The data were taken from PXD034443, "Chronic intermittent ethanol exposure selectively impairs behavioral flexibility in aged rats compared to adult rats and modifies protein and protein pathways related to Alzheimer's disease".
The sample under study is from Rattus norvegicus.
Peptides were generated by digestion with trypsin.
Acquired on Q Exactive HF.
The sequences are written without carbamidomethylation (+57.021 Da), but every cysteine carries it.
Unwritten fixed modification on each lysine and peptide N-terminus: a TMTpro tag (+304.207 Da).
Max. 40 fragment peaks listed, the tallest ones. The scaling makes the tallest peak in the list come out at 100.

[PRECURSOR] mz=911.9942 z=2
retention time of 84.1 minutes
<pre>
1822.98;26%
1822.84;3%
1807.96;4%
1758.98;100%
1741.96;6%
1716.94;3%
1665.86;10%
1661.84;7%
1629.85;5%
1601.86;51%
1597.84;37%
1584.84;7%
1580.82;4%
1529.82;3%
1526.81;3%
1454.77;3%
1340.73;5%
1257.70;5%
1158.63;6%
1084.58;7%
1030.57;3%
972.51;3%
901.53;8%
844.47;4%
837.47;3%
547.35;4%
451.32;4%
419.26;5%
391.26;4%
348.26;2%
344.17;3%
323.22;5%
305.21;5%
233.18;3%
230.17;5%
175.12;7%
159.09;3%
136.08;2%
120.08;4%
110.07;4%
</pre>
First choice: NM(+15.99)VQEGGLLSLWR
Probability: 0.90
Not ruled out: none
Modified residues: oxidation on M2
Elemental formula: C74[13C]7H132N20[15N]2O23S
Monoisotopic mass: 1821.9732 Da
Explained intensity: 22%
Protein's organism: Rattus norvegicus
Measured neutral mass: 1821.974 Da
Stretches of unproven order: G6-W12
Peak identities: imm. W (159.09), y1 (175.12), tag ion (305.21), y2-17 (344.17), a1 (391.26), b1 (419.26), y8 (901.53), b7-64 (972.51), y9 (1030.57), y10 (1158.63), y11 (1257.70), y12-64 (1340.73), precursor (1822.98)